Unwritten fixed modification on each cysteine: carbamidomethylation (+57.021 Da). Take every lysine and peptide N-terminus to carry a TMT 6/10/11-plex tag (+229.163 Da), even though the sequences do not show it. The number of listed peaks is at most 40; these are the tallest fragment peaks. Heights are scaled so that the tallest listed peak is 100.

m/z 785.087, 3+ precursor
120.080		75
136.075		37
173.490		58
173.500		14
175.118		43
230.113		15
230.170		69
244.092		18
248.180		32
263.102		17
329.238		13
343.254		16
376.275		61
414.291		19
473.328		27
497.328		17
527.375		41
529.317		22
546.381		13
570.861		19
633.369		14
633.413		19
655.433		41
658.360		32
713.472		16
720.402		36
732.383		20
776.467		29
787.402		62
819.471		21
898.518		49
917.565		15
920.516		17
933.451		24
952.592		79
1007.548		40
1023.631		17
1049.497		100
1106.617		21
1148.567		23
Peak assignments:
F immonium 120.08
y1 175.12
cleaved tag 230.17
b3 529.32
y5 633.37
b4 658.36
y6 720.40
b5 787.40
y7 819.47
y8 920.52
y9 1007.55
b7 1049.50
y10 1106.62
b8 1148.57
Top candidate: AEVEEFDVVVSTVSPTFIR
Probability: 0.99
Formula: C104[13C]4H170N23[15N]O34; Theoretical neutral mass: 2352.2416 Da; Bond coverage: 12 of 18; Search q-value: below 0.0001
Likely interfering peptide: LALQQDLTSMAPGLVIQAVR, charge 3, m/z 785.12; its peaks: b2 414.29, b3 527.38, b4 655.43, b6 898.52, y9 952.59, y10 1023.63

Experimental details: The sample was taken from Sus scrofa domesticus. Sample conditions: strain: Large White; material: myocardial tissue. Enzymatic digestion was performed using trypsin. Instrument: Orbitrap Fusion, HCD.